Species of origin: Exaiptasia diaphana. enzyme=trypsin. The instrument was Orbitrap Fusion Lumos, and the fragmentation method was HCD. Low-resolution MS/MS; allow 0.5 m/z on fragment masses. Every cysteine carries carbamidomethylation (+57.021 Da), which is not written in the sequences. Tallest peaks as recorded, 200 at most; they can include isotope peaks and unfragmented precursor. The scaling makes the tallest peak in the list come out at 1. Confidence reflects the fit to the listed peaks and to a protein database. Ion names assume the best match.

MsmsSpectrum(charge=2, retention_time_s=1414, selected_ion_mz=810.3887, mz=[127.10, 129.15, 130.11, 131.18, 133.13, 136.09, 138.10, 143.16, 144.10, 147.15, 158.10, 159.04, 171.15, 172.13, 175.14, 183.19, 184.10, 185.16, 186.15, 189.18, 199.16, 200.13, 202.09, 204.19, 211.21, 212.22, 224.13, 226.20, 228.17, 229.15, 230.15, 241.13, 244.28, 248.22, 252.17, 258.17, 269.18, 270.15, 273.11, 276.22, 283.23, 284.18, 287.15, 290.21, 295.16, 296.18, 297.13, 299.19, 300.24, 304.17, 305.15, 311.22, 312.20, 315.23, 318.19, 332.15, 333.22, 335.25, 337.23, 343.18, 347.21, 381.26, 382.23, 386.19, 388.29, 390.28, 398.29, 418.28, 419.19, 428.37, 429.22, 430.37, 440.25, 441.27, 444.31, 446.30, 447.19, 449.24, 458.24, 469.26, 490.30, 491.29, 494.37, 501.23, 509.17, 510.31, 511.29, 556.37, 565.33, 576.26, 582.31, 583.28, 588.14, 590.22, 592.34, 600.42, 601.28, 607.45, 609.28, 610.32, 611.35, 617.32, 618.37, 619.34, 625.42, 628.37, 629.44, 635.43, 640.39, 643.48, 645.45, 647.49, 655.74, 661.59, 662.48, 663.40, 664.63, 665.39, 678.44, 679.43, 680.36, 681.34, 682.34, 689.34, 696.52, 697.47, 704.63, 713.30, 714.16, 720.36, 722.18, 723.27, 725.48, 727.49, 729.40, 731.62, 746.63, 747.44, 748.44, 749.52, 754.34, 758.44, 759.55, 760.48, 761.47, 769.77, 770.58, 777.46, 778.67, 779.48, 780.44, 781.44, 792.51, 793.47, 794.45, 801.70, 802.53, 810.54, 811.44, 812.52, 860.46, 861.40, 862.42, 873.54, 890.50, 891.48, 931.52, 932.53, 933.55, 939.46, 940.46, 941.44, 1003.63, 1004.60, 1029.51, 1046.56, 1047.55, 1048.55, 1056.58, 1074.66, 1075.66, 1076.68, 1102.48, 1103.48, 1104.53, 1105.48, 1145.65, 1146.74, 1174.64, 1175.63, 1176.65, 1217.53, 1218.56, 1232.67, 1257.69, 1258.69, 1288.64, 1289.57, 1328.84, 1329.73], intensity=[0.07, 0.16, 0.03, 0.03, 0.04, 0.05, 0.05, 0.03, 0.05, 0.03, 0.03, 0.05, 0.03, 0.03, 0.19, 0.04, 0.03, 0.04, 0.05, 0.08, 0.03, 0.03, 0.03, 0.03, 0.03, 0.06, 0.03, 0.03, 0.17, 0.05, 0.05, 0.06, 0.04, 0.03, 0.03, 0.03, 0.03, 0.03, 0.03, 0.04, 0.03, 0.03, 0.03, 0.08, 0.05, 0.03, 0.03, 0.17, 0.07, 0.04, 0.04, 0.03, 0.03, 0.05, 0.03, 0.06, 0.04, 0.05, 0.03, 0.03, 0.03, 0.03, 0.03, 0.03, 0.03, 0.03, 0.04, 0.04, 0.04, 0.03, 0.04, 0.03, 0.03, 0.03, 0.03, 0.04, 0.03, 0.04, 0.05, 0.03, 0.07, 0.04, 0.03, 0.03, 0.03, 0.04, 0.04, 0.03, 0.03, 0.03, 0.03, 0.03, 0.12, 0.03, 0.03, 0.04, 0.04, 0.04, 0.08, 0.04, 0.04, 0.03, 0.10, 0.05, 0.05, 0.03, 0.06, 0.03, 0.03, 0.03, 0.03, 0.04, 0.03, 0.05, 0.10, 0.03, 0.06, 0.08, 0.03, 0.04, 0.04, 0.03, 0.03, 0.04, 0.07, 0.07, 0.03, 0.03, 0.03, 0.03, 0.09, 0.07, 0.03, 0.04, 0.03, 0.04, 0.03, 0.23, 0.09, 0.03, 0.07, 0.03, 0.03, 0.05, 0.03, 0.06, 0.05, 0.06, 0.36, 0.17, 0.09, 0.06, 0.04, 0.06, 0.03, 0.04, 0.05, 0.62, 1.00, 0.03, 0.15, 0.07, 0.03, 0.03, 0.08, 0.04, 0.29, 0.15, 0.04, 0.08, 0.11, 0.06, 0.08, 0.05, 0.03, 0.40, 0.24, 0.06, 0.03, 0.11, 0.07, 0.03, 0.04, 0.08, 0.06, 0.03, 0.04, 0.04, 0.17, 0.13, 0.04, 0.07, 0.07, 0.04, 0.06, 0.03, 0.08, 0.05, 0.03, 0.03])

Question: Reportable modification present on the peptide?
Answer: Yes. Modification list: oxidation on M4.

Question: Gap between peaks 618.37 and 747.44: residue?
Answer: Observed 129.07, residue mass 129.04, matched to glutamate (E).

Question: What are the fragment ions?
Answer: y1 175.14, y2 290.21, y3 419.19, y4 490.30, y5 618.37, y6 747.44, y7 860.46, y8 931.52, y9 1046.56, y10 1174.64, b2 228.17, b3 299.19, b4 446.30, b6 689.34, b7 760.48, b8 873.54, y6-H2O 729.40, y9-NH3 1029.51, b2-NH3 211.21, b4-NH3 429.22, b5-H2O 556.37, a2 200.13, a4 418.28, precursor-H2O++ 801.70, y5 M+1 619.34, y6 M+1 748.44, b7 M+1 761.47, y7 M+1 861.40, y8 M+1 932.53, y9 M+1 1047.55, y10 M+1 1175.63

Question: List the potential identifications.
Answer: LNAM[Oxidation]KDAIEQAEDR
Assignment confidence: almost certain, 99%

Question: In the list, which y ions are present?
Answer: y1, y2, y3, y4, y5, y6, y7, y8, y9 and y10.

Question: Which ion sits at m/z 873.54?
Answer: m/z 873.54 = b8; the first 8 residues (LNAMKDAI), charge 1+.

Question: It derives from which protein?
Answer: Tropomyosin (A0A913XTS2), residues 8 to 21.